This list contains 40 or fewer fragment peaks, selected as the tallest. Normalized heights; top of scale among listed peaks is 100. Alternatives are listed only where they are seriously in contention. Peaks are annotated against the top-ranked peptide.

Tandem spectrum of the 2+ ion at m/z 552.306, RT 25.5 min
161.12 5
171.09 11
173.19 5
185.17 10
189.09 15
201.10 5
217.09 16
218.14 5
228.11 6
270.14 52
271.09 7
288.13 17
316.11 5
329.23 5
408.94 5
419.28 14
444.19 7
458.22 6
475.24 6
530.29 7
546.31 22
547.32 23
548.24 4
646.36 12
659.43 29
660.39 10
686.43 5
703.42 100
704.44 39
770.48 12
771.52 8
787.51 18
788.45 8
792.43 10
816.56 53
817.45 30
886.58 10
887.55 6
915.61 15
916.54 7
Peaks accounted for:
- 161.12: a_2
- 171.09: b_2-H2O
- 189.09: b_2
- 270.14: b_3-H2O
- 288.13: b_3
- 408.94: y_8 2+
- 419.28: y_4
- 530.29: y_5-NH3
- 547.32: y_5
- 548.24: y_5 13C
- 646.36: y_6
- 686.43: y_7-NH3
- 703.42: y_7
- 704.44: y_7 13C
- 816.56: y_8
- 817.45: y_8 13C
- 915.61: y_9
- 916.54: y_9 13C
Suggested sequence: STVIGVQSQGK (99%)
PTMs: none; Molecular formula: C46H82N14O17; Calculated mass: 1102.5982 Da; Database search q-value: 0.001; Precursor neutral mass: 1102.597 Da

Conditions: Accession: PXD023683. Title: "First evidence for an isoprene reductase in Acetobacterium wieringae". Pooled cell aggregates bead-beaten, 30 kDa filter washed, FASP with DTT/iodoacetamide and trypsin; nanoLC C18 30 min gradient, Orbitrap Fusion Lumos positive ESI data-dependent acquisition, label-free. The digest was prepared with trypsin. MS2 spectra: HCD, acquired on Orbitrap Fusion Lumos. Fragment masses are of low resolution, good to about 0.5 m/z.